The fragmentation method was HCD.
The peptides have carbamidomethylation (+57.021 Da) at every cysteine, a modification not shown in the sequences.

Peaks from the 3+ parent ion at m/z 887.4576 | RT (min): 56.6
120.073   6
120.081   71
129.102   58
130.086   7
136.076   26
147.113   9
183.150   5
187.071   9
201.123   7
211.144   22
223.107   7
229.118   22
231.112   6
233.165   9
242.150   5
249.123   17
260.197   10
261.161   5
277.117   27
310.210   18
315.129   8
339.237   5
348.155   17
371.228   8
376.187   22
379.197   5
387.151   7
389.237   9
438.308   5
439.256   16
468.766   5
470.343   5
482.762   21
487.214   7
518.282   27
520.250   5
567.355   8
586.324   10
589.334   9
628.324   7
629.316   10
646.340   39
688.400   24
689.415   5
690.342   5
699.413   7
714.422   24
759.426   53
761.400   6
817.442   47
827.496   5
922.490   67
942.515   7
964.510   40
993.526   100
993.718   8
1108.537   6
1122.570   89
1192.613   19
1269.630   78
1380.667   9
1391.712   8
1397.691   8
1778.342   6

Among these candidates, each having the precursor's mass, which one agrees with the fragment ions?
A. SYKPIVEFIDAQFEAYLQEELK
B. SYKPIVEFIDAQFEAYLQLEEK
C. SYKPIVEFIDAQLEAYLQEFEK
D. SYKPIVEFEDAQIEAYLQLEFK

A, peptide SYKPIVEFIDAQFEAYLQEELK. How many b and y ions match? 19 for A, 17 for B, 11 for C and 7 for D.

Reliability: 99%
Fragment assignments: Imm-F (120.081), y1-18 (129.102), y1-17 (130.086), Imm-Y (136.076), y1 (147.113), internal-PI-28 (183.150), internal-DA (187.071), internal-VE-28 (201.123), internal-PI (211.144), a2 (223.107), internal-VE (229.118), internal-FI-28 (233.165), internal-LQ (242.150), internal-EF-28 (249.123), y2 (260.197), internal-FI (261.161), internal-EF (277.117), internal-PIV (310.210), internal-DAQ (315.129), internal-KPI (339.237), internal-FEA (348.155), y3-18 (371.228), internal-VEF (376.187), b3 (379.197), internal-QEE (387.151), y3 (389.237), internal-KPIV (438.308), internal-PIVE (439.256), b8^2+ (482.762), y4 (518.282), internal-PIVEF (586.324), b5 (589.334), y5-18 (628.324), y5-17 (629.316), y5 (646.340), b6 (688.400), y11-18^2+ (690.342), y6 (759.426), b7 (817.442), y7 (922.490), b8 (964.510), y8 (993.526), y9 (1122.570), b10 (1192.613), y10 (1269.630), y11-17 (1380.667), b12 (1391.712), y11 (1397.691)